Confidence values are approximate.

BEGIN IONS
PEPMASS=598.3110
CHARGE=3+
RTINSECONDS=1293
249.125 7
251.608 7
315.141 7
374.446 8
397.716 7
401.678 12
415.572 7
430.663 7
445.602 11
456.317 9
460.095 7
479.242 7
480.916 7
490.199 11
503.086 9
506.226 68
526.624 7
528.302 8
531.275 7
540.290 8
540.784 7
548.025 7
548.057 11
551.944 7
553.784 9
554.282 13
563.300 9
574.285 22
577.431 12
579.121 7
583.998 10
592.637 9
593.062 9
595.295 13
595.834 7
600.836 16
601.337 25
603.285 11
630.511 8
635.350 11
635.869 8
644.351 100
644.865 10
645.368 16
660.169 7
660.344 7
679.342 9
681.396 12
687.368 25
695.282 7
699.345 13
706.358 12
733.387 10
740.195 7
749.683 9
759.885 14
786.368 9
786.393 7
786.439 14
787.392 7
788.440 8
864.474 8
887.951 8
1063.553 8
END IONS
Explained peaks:
b4	506.226
b9^2	553.784
b9^2 iso1	554.282
y5	574.285
p-17^3	592.637
y10^2	595.834
internal PKFEV	601.337
b5	603.285
y11-18^2	635.350
y11^2	644.351
y6	687.368
y7	786.439
Top candidate: KFDDPKFEVIDKPQS [probable]
PTMs: none; Monoisotopic mass: 1791.9043 Da; Precursor mass error: +3.8 ppm; Matched intensity: 40%; Bonds covered: 5 of 14; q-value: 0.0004; Residues the ladder does not order: K1-D4, K6-E8, D11-S15

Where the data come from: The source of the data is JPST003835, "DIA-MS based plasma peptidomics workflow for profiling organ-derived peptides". The sample was taken from Mus musculus. Conditions of this sample: material: liver; extract: endogenous peptide extract. Prep note: protease digestion skipped. Measured on timsTOF HT.